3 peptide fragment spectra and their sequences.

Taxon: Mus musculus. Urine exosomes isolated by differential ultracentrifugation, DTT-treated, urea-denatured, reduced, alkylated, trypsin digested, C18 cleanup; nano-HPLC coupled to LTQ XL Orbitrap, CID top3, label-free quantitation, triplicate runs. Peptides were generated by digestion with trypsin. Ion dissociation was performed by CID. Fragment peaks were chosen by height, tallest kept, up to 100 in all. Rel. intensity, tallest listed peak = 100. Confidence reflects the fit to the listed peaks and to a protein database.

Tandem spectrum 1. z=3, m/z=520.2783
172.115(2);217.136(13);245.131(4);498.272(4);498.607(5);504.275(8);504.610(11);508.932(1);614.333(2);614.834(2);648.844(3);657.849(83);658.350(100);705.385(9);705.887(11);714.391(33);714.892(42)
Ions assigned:
mz,ion
614.33,y10++
657.85,y11++
714.39,y12++
245.13,b2
648.84,y11-H2O++
705.39,y12-H2O++
705.89,y12-NH3++
217.14,a2
614.83,y10++ 13C
658.35,y11++ 13C
714.89,y12++ 13C
Putative IDs:
1. MLSSFLTEDLFKK (prob. 0.90)
Explained intensity: 91% | Organism: Mus musculus | Measured neutral mass: 1557.813 Da

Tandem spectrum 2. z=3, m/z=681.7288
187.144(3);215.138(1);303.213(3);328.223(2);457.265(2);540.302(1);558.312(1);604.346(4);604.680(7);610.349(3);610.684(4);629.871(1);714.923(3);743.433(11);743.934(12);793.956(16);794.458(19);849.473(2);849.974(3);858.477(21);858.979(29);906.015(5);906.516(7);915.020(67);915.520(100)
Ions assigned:
mz,ion
303.21,y2
629.87,y11++
714.92,y13++
743.43,y14++
793.96,y15++
858.48,y16++
915.02,y17++
610.35,y17+++
215.14,b2
328.22,b3
457.27,b4
558.31,b5
849.47,y16-H2O++
906.02,y17-H2O++
540.30,b5-H2O
187.14,a2
610.68,y17+++ 13C
743.93,y14++ 13C
794.46,y15++ 13C
849.97,y16-H2O++ 13C
858.98,y16++ 13C
906.52,y17-H2O++ 13C
915.52,y17++ 13C
Putative IDs:
1. TLLETGGISVLTLDVLDKR (prob. 0.90)
Explained intensity: 97% | Organism: Mus musculus | Measured neutral mass: 2042.165 Da

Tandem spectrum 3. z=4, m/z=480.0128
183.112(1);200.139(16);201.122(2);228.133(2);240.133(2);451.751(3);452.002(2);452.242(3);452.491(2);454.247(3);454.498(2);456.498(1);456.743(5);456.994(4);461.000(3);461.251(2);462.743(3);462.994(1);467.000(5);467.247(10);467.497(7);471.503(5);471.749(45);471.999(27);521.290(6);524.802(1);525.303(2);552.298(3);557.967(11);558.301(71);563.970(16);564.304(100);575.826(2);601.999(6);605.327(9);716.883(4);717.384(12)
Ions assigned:
mz,ion
605.33,y5
524.80,y9++
716.88,y13++
563.97,y15+++
228.13,b2
200.14,a2
Putative IDs:
1. NIEKPGETTTLKDTTIR (prob. 0.90)
Explained intensity: 12% | Measured neutral mass: 1916.022 Da